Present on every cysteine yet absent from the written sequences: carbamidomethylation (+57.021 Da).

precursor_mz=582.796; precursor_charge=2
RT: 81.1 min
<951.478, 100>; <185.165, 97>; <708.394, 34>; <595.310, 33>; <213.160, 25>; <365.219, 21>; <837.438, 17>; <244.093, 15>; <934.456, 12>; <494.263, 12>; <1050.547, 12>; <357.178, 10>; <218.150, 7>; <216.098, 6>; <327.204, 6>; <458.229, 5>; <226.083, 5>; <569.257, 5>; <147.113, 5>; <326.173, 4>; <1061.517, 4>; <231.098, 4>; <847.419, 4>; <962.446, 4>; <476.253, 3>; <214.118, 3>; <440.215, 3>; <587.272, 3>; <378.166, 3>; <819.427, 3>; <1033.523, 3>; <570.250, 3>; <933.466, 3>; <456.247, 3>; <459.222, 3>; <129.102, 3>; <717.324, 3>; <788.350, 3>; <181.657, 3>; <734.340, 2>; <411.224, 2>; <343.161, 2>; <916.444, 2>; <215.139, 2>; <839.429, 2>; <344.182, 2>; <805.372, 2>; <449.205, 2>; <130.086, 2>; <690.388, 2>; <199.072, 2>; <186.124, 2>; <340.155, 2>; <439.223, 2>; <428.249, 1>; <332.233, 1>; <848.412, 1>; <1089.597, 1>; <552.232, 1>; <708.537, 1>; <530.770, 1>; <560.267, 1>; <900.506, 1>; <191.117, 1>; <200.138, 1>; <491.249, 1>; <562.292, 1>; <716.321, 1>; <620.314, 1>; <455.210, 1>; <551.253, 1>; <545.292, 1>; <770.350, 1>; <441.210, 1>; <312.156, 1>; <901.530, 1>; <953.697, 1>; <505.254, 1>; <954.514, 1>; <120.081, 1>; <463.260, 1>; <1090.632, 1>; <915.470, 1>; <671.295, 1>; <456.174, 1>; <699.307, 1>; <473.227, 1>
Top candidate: NVDAFLAVCR
Probability correct: 70%
Competing matches: anything else [30%]
Measured neutral mass: 1163.577 Da
Matched peaks: 120.081 [imm. F], 186.124 [a2], 214.118 [b2], 505.254 [y4], 819.427 [y7-NH3], 933.466 [y8-H2O], 934.456 [y8-NH3], 951.478 [y8], 1033.523 [y9-NH3], 1050.547 [y9]

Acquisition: Origin (species): Mycobacterium tuberculosis H37Rv. The protease here was trypsin. Measured on Orbitrap Eclipse.